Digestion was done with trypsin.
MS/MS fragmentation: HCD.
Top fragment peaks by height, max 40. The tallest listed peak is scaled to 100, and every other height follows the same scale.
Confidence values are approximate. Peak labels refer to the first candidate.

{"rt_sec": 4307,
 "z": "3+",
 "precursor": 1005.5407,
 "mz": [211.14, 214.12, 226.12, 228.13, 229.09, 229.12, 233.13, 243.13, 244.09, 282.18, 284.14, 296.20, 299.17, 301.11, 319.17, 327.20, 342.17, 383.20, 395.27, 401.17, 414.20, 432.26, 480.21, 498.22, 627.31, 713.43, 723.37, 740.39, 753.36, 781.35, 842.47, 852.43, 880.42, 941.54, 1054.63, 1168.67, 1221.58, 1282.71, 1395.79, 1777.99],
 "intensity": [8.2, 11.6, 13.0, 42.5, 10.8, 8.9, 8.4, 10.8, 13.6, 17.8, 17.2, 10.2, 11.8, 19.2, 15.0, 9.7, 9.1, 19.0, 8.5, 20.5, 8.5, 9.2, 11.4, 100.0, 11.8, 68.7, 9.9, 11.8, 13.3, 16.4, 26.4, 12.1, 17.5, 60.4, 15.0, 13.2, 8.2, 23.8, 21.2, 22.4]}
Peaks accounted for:
- int PPTSD, 498.22
- y(7), 713.43
- y(9), 941.54
- b(2), 228.13
- y(8), 842.47
- y(12), 1282.71
- y(16), 1777.99
- y(13), 1395.79
- int PTSD, 401.17
- int DQG, 301.11
- int PAL, 282.18
- int PW, 284.14
- y(3), 319.17
- y(10), 1054.63
- int DQ, 244.09
- y(11), 1168.67
- b(7), 740.39
- int QGI, 299.17
- b(6), 627.31
- int NV, 214.12
- int NN, 229.09
- b(7)-17, 723.37
- b(3), 327.20
- y(4), 432.26
- int VE, 229.12
- int DQGI, 414.20
- int IP, 211.14
Candidates:
- LNVDQGIPPTSDPWVINNIVEPALLSGR, 99%
Modified residues: none | Precursor mass error: +4.3 ppm | Intensity explained: 79% | Backbone bonds with an ion: 14 of 27 | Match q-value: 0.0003